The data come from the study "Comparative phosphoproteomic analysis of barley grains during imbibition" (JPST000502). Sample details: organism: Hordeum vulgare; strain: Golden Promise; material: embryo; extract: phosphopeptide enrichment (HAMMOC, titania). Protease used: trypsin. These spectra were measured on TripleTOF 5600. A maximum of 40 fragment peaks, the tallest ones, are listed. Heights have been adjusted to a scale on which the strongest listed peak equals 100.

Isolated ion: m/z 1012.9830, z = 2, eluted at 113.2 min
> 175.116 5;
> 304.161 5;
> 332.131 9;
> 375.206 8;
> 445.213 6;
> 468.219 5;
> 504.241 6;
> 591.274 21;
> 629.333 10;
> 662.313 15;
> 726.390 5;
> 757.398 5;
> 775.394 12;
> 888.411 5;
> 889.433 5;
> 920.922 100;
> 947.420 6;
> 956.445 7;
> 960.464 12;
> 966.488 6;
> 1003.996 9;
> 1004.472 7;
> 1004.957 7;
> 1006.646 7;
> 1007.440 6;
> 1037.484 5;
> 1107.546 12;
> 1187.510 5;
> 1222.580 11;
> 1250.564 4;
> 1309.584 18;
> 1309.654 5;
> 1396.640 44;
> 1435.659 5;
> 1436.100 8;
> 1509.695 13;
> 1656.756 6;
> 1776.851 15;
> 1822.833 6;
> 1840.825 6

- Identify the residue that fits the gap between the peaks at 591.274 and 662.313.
  The spacing comes out at 71.039. That corresponds to alanine (A), residue mass 71.037.

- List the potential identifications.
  {"IAPSM(+15.99)LSSDFANLASEAER": "99%"}

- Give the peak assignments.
  175.116 [y1]; 304.161 [y2]; 445.213 [int. PSM(+15.99)L]; 504.241 [y4]; 591.274 [y5]; 629.333 [b6]; 662.313 [y6]; 757.398 [y7-H2O]; 775.394 [y7]; 889.433 [y8]; 920.922 [y17 2+]; 947.420 [y18-H2O 2+]; 956.445 [y18 2+]; 960.464 [y9]; 1003.996 [p-H2O 2+]; 1004.472 [p-NH3 2+]; 1107.546 [y10]; 1222.580 [y11]; 1250.564 [b12]; 1309.584 [y12]; 1396.640 [y13]; 1509.695 [y14]; 1656.756 [y15]; 1822.833 [y17-H2O]; 1840.825 [y17]

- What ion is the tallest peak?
  The annotation at m/z 920.922 is y17 2+, which stands for the last 17 residues (PSMLSSDFANLASEAER), charge 2+.

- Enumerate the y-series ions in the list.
  y1, y2, y4, y5, y6, y7, y8, y9, y10, y11, y12, y13, y14, y15, y17 and y18.

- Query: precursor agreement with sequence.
  The calculated m/z is 1012.9833, so the error is -0.3 ppm.